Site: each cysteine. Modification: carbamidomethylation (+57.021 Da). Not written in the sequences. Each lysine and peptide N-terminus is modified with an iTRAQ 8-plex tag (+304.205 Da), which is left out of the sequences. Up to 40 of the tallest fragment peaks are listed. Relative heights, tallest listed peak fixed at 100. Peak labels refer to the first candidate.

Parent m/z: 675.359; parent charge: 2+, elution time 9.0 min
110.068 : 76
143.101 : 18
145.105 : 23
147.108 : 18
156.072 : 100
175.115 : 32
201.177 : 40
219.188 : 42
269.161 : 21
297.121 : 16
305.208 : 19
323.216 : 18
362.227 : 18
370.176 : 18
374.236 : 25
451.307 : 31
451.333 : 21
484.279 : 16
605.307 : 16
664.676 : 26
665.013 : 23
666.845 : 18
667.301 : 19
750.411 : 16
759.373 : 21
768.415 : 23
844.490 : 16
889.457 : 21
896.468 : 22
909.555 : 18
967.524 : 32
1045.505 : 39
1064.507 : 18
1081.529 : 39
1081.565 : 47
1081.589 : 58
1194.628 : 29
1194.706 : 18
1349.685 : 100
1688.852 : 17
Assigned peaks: 110.068 (immonium H), 1081.565 (b7), 967.524 (b6), 1194.628 (b8), 768.415 (b4), 896.468 (b5), 269.161 (y2), 666.845 (prec-NH3^2+), 750.411 (b4-H2O)
Rank 1: SFTQQANIH
Assignment confidence: 99%
Modifications: only the fixed ones | Monoisotopic mass: 1348.7042 Da | Intensity explained: 24% | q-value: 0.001 | Measured neutral mass: 1348.703 Da | Residues the ladder does not order: S1-Q4

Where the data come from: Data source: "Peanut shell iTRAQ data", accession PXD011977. The sample originates from Arachis hypogaea. Experimental condition: run type: fraction series; material: shell; extract: high-pH reversed-phase peptide fraction; itraq channels: mixed treatment conditions. Digestion was done with trypsin. Spectra from TripleTOF 5600.